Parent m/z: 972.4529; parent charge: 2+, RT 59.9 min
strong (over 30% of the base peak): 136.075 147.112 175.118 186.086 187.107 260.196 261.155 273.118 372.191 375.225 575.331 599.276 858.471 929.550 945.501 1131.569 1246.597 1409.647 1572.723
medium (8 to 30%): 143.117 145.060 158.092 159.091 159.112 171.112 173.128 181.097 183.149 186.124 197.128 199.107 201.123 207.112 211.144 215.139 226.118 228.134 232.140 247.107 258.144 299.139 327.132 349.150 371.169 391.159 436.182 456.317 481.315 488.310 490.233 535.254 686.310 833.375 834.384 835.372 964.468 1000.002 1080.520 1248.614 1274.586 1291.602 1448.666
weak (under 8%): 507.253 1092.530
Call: VSGQYYDGESPWSLDIK
Probability correct: 99%
PTMs: none
Molecular formula: C88H126N20O30
Monoisotopic mass: 1942.8949 Da
Cleavages seen: 12 of 16
Protein: Glutamate dehydrogenase (PHATRDRAFT_13951, B7G3X3)
Organism: Phaeodactylum tricornutum
Order taken from the database: V1-S2, G3-Q4, G8-E9, P11-W12
Marked peaks: 136.075: immonium Y | 858.471: y7+ | 187.107: b2+ | 273.118: internal-SGQ | 1409.647: y12+ | 1131.569: y10+ | 1246.597: y11+ | 945.501: y8+ | 260.196: y2+ | 147.112: y1+ | 375.225: y3+ | 186.086: internal-GQ | 372.191: b4+ | 575.331: y5+ | 1572.723: y13+ | 436.182: internal-SGQY | 159.091: immonium W | 226.118: b3-H2O+ | 535.254: b5+ | 488.310: y4+ | 327.132: internal-YY | 159.112: a2+ | 349.150: internal-GQY | 145.060: internal-SG | 158.092: internal-GQ-CO | 201.123: internal-SL | 371.169: internal-SPW | 173.128: internal-SL-CO | 299.139: internal-YY-CO | 507.253: a5+

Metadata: Species: Phaeodactylum tricornutum. Sample conditions: material: cells. The digest was prepared with trypsin. MS instrument: Q Exactive Plus.